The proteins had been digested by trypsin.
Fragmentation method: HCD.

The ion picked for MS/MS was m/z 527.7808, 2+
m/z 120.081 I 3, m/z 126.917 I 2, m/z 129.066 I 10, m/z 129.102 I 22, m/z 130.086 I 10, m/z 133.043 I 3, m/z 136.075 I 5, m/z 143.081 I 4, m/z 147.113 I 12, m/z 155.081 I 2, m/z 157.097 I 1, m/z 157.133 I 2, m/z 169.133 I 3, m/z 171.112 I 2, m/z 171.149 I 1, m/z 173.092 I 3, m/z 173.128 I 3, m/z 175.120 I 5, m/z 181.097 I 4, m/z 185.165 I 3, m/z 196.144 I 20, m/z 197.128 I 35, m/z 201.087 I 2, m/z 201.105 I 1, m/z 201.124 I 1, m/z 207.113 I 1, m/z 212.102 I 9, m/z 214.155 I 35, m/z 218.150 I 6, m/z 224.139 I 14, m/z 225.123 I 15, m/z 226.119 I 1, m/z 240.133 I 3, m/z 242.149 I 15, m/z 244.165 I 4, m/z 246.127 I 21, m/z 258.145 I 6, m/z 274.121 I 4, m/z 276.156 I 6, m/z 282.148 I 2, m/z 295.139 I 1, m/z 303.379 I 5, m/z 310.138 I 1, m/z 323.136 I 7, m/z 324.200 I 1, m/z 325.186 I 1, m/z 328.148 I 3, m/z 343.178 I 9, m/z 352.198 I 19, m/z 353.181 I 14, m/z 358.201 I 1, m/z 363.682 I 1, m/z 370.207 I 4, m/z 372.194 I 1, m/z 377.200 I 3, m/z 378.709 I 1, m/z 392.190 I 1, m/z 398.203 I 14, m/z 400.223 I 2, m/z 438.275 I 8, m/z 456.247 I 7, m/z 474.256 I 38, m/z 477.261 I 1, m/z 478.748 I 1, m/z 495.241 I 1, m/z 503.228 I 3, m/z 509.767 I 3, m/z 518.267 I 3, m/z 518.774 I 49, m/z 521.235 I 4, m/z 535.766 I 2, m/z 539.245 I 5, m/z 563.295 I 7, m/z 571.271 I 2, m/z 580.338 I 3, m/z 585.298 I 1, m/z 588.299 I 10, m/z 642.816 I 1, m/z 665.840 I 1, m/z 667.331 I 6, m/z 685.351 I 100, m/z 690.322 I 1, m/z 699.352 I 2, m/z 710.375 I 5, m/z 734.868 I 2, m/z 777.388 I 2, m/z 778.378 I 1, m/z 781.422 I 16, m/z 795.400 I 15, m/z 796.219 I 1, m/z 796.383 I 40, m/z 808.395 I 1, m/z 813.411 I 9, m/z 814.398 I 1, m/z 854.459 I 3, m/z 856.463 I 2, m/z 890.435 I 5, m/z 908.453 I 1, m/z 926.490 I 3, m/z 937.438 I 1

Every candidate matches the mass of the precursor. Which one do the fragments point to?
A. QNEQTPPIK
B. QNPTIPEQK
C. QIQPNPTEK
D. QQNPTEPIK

C, namely QIQPNPTEK.

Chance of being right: 0.99
Labelled peaks: 147.113 (y(1)), 276.156 (y(2)), 377.200 (y(3)), 474.256 (y(4)), 588.299 (y(5)), 685.351 (y(6)), 343.178 (y(6)++), 813.411 (y(7)), 926.490 (y(8)), 242.149 (b(2)), 370.207 (b(3)), 908.453 (b(8)), 129.102 (y(1)-H2O), 130.086 (y(1)-NH3), 258.145 (y(2)-H2O), 456.247 (y(4)-H2O), 571.271 (y(5)-NH3), 667.331 (y(6)-H2O), 795.400 (y(7)-H2O), 796.383 (y(7)-NH3), 398.203 (y(7)-H2O++), 224.139 (b(2)-H2O), 225.123 (b(2)-NH3), 352.198 (b(3)-H2O), 353.181 (b(3)-NH3), 563.295 (b(5)-H2O), 890.435 (b(8)-H2O), 214.155 (a(2)), 518.774 (precursor-H2O++), 212.102 (internal-PN), 226.119 (internal-QP), 310.138 (internal-PTE-H2O), 328.148 (internal-PTE), 539.245 (internal-PNPTE)